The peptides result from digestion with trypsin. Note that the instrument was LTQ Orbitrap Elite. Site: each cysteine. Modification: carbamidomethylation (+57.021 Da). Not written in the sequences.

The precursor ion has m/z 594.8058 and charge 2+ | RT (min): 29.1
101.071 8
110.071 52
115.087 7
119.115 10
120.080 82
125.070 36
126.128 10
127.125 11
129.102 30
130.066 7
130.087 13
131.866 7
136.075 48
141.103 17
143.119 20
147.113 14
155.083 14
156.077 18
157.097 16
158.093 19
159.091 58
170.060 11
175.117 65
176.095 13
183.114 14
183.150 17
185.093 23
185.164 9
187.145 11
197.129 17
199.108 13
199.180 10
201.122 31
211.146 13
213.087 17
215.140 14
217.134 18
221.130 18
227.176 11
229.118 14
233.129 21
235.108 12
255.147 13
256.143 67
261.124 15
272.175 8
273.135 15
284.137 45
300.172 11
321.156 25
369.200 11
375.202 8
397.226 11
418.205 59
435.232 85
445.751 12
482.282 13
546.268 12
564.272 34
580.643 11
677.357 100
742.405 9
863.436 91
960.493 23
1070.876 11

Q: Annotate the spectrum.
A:
136.08,immonium Y
158.09,y1-NH3
159.09,immonium W
175.12,y1
185.09,int. DP-CO
201.12,a2
213.09,int. DP
229.12,b2
233.13,int. PY-CO
256.14,int. PW-CO
261.12,int. PY
284.14,int. PW
321.16,y2-NH3
418.21,y3-NH3
435.23,y3
546.27,y4-H2O
564.27,y4
677.36,y5
863.44,y6
960.49,y7

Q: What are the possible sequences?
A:
1) LDPWLEPYR (confidence 99%)

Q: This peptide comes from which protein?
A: 1,4-alpha-glucan branching enzyme (CSKR_110202, A0A8T1MD00, Clonorchis sinensis), residues 22 to 30.

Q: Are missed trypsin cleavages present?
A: The peptide contains none.

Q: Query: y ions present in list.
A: y1, y3, y4, y5, y6 and y7.